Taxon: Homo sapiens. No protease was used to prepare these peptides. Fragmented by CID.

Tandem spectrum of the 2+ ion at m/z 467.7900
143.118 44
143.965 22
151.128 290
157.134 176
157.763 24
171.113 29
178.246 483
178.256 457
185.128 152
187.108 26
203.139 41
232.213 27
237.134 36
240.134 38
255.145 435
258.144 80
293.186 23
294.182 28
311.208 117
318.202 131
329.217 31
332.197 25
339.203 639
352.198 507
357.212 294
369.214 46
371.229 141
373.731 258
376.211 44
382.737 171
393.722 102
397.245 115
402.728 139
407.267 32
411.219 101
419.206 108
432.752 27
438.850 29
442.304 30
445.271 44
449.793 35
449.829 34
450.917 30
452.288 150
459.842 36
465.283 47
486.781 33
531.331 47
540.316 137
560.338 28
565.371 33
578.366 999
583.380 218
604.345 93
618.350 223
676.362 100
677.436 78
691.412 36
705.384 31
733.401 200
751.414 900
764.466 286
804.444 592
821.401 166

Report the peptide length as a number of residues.
9 residues long.

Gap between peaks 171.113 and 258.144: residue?
The gap is 87.031, which matches serine (S), residue mass 87.032.

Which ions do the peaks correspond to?
255.145: y2, 352.198: y3, 465.283: y4, 578.366: y5, 677.436: y6, 764.466: y7, 382.737: y7++, 171.113: b2, 258.144: b3, 357.212: b4, 583.380: b6, 237.134: y2-H2O, 373.731: y7-H2O++, 240.134: b3-H2O, 339.203: b4-H2O, 452.288: b5-H2O, 565.371: b6-H2O, 143.118: a2, 329.217: a4, 187.108: int. SV

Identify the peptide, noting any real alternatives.
GLSVIIPHV (0.99)

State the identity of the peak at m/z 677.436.
m/z 677.436 is labelled y6, which refers to the last 6 residues (VIIPHV), charge 1+.

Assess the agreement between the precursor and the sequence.
Calculation gives m/z 467.7897, hence an error of +0.7 ppm.